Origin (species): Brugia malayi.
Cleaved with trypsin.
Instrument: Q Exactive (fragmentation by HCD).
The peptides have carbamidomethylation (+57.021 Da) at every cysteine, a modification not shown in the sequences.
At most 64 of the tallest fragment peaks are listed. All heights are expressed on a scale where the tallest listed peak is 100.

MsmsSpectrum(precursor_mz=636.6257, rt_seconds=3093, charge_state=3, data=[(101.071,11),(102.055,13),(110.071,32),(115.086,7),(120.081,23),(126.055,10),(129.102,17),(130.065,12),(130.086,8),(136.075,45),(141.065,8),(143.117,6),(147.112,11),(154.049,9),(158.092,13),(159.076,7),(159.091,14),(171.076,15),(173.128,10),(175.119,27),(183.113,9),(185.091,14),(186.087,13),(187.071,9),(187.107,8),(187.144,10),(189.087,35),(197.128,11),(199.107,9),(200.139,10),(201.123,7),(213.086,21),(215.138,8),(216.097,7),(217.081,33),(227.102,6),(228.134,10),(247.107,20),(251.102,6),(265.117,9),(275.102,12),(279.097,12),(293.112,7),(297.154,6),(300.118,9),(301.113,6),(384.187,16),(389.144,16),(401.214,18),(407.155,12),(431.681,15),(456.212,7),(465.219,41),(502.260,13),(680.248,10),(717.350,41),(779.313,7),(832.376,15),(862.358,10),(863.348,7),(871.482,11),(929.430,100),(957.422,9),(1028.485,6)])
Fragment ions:
  175.12 y1 +R
  401.21 y3 +PE
  502.26 y4 +T
  717.35 y6 +SQ
  832.38 y7 +D
  929.43 y8 +P
  465.22 y8^2+
  217.08 b2 +SE
  680.25 b6
  779.31 b7 +V
  158.09 y1-17
  384.19 y3-17
  456.21 y8-18^2+
  862.36 b8-18
  189.09 a2
  159.08 int. DA-28
  173.13 int. VT-28
  183.11 int. VT-18
  185.09 int. PD-28
  186.09 int. AN
  187.07 int. DA
  197.13 int. VP
  199.11 int. TP
  201.12 int. VT
  213.09 int. PD
  216.10 int. SQ
  227.10 int. PE
  251.10 int. YD-28
  265.12 int. EY-28
  275.10 int. EY-18
  279.10 int. YD
  293.11 int. EY
  300.12 int. PDS
  301.11 int. DAN
  101.07 immonium Q
  102.06 immonium E
  136.08 immonium Y
Peptide call: SEYDANVTVPDSQTPER
Assignment confidence: 99%
Mods: none
Molecular formula: C79H122N22O33
Mass error: +0.4 ppm
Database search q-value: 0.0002
Protein match: Bm3607, isoform b (bma-hrpk-1.2, A0A0K0JB12)
Location: 66-82
Organism: Brugia malayi